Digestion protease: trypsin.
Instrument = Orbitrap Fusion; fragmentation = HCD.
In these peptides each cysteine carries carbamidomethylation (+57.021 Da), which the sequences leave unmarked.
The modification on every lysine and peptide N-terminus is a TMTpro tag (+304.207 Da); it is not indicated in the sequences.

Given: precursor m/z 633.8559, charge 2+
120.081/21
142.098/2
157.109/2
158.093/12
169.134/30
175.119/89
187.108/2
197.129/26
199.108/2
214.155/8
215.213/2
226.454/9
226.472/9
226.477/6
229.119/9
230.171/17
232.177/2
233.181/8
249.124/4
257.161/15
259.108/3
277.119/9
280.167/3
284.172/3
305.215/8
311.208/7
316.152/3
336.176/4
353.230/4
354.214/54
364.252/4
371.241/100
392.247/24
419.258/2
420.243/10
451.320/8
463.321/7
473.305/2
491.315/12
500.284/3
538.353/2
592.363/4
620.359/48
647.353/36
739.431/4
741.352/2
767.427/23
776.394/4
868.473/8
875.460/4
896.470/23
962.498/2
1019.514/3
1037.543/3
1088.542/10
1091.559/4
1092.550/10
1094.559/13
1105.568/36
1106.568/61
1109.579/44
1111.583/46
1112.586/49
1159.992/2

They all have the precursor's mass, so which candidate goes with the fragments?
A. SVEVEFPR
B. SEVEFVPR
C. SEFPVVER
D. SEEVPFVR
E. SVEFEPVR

SVEFEPVR, listed as E. b and y ion matches: 7 for A, 7 for B, 3 for C, 3 for D and 11 for E.

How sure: 99%
Peaks accounted for:
175.119 → y1
371.241 → y3
500.284 → y4
647.353 → y5
776.394 → y6
875.460 → y7
392.247 → b1
491.315 → b2
620.359 → b3
767.427 → b4
896.470 → b5
157.109 → y1-H2O
158.093 → y1-NH3
257.161 → y2-NH3
353.230 → y3-H2O
354.214 → y3-NH3
473.305 → b2-H2O
364.252 → a1
463.321 → a2
592.363 → a3
739.431 → a4
868.473 → a5
169.134 → internal-PV-CO
197.129 → internal-PV
229.119 → internal-VE
249.124 → internal-EF-CO
259.108 → internal-EF-H2O
277.119 → internal-EF
120.081 → immonium F
305.215 → tag ion